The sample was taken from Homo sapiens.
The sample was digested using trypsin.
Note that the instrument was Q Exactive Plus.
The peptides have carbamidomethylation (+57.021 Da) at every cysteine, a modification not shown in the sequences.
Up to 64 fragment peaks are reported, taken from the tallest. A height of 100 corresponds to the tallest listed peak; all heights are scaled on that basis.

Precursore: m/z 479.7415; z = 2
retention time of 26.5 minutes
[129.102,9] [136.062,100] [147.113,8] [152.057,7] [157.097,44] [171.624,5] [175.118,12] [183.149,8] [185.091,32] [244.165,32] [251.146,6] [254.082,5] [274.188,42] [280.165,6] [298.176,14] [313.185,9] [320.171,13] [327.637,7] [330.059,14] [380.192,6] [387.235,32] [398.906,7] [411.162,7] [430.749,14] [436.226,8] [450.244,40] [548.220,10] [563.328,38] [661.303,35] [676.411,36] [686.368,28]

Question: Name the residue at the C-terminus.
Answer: Lysine [K].

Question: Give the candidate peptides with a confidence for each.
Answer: SPIIHS[Phospho]PK 0.99

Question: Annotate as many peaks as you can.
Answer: 147.113 (y1), 244.165 (y2), 411.162 (y3), 548.220 (y4), 661.303 (y5), 436.226 (y7^2), 185.091 (b2), 298.176 (b3), 129.102 (y1-H2O), 313.185 (y3-H3PO4), 450.244 (y4-H3PO4), 563.328 (y5-H3PO4), 676.411 (y6-H3PO4), 387.235 (y7-H3PO4^2), 280.165 (b3-H2O), 157.097 (a2), 430.749 (parent-H3PO4^2)

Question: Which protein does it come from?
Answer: Pre-mRNA cleavage complex 2 protein Pcf11 (PCF11, O94913), residues 489 to 496.

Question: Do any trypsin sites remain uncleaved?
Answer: Missed sites: 0.